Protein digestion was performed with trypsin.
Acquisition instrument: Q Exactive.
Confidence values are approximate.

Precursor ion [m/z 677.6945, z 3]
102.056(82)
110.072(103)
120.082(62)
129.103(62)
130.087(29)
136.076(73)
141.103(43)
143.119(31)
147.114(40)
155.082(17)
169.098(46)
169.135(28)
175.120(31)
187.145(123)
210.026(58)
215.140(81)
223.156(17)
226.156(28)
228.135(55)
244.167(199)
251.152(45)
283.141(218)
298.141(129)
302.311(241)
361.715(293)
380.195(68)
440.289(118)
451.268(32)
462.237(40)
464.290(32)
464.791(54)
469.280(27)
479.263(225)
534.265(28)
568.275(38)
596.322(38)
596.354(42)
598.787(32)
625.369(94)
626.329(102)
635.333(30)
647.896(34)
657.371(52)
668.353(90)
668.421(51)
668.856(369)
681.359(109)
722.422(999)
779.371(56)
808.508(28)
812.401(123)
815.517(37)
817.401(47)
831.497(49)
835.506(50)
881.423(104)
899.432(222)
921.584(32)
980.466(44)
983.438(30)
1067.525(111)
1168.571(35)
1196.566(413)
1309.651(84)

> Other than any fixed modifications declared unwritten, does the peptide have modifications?
No.

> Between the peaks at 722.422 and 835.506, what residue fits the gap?
The two peaks differ by 113.084; this matches leucine or isoleucine (L/I), residue mass 113.084.

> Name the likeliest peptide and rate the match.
{"TLESHLMSPAEIPGQPVPK": "confident"}

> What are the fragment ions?
722.422 [y7]; 1196.566 [b11]; 361.715 [y7++]; 479.263 [internal PGQPV]; 899.432 [b8]; 283.141 [internal PGQ]; 244.167 [y2]; 298.141 [internal PAE]; 187.145 [a2]; 812.401 [b7]; 440.289 [y4]; 1067.525 [b10]; 681.359 [b6]; 881.423 [b8-H2O]; 110.072 [H immonium]; 625.369 [y6]; 1309.651 [b12]; 102.056 [E immonium]; 215.140 [b2]; 380.195 [internal PGQP]; 129.103 [y1-H2O]; 835.506 [y8]; 169.098 [internal PA]; 251.152 [internal HL]; 141.103 [internal PA-CO]; 147.114 [y1]; 568.275 [b5]; 1168.571 [a11]; 598.787 [b11++]; 130.087 [y1-NH3]; 534.265 [b10++]; 226.156 [y2-H2O]; 223.156 [internal HL-CO]; 155.082 [internal PG]